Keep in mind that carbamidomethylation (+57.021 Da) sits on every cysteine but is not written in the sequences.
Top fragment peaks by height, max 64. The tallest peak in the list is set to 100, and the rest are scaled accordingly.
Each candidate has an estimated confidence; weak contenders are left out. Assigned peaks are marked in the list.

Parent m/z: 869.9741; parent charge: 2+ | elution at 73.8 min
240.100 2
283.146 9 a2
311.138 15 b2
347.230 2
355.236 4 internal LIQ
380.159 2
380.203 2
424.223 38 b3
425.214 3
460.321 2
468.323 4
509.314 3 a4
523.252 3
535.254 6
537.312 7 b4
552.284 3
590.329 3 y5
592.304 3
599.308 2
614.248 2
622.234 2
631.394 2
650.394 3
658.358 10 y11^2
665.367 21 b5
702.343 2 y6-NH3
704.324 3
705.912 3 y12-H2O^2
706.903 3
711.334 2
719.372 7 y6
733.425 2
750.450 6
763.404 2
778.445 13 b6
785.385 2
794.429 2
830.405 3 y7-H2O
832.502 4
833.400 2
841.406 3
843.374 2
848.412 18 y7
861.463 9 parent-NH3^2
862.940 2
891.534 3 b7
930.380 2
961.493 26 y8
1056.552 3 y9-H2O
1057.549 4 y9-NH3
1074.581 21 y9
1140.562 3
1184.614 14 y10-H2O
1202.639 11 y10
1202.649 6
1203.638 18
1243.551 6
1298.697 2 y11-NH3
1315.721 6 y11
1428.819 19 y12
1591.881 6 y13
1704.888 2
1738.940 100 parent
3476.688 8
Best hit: FYLIQLLEENNSKK (99%)
Calculated monoisotopic mass: 1737.9301 Da
Error: +2.0 ppm
Matched intensity: 76%
Bonds covered: 9 of 13
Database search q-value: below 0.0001
Measured neutral mass: 1737.934 Da
Order taken from the database: N10-K14

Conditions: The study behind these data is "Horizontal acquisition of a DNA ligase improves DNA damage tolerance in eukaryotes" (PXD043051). The analysed material came from Adineta vaga. Sample conditions: material: whole animal soluble protein extract. The digest was prepared with trypsin. The measurements were made on timsTOF Pro.